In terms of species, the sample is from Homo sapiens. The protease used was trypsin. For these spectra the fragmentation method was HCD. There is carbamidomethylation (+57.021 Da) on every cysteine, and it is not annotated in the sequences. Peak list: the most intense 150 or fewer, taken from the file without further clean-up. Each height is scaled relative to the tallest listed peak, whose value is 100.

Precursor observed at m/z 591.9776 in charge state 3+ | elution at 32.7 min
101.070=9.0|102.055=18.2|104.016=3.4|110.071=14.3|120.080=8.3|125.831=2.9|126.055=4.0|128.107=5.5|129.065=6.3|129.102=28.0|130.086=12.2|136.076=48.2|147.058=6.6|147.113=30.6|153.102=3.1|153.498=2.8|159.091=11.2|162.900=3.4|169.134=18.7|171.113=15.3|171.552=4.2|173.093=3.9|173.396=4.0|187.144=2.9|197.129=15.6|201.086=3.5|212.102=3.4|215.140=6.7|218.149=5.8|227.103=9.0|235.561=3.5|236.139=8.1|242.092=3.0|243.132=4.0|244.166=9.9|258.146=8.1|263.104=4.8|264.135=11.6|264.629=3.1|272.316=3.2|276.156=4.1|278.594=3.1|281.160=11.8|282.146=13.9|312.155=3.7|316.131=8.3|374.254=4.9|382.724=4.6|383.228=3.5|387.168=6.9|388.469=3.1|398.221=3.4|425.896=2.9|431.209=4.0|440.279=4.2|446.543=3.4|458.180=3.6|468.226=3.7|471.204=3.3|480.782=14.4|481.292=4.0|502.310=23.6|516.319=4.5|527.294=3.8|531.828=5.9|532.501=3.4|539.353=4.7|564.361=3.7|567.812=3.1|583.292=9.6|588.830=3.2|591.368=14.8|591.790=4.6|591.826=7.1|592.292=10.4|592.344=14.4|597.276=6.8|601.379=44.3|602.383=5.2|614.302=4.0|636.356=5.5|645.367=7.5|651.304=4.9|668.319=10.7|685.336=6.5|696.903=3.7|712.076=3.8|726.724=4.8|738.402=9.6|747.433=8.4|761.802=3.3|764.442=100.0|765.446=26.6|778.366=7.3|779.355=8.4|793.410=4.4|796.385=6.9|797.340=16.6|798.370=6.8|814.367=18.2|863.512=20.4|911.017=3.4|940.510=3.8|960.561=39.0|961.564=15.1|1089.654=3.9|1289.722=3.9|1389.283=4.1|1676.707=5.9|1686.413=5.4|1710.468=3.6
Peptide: (ac)-QKWEAEPVYVQRAK, probability 99%
Formula: C81H124N22O23 | Error: -5.6 ppm | Matched intensity: 61% | Protein match: Zinc-alpha-2-glycoprotein (AZGP1, P25311) | Position in protein: 166-179 | Measured neutral mass: 1772.911 Da
Ion assignments: 147.113: y(1) +K | 218.149: y(2) +A | 374.254: y(3) +R | 502.310: y(4) +Q | 601.379: y(5) +V | 764.442: y(6) +Y | 382.724: y(6)++ | 863.512: y(7) +V | 960.561: y(8) +P | 480.782: y(8)++ | 738.402: y(12)++ | 243.132: b(3)++ +(ac)-QKW | 614.302: b(4) +E | 685.336: b(5) +A | 814.367: b(6) +E | 129.102: y(1)-H2O | 130.086: y(1)-NH3 | 281.160: b(2)-H2O | 282.146: b(2)-NH3 | 468.226: b(3)-NH3 | 597.276: b(4)-NH3 | 797.340: b(6)-NH3 | 169.134: int(PV-CO) | 173.093: int(EA-CO) | 197.129: int(PV) | 201.086: int(EA) | 227.103: int(EP) | 316.131: int(WE) | 387.168: int(WEA) | 101.070: Q immonium | 102.055: E immonium | 136.076: Y immonium | 159.091: W immonium | 383.228: y(6)++ 13C | 602.383: y(5) 13C | 765.446: y(6) 13C | 961.564: y(8) 13C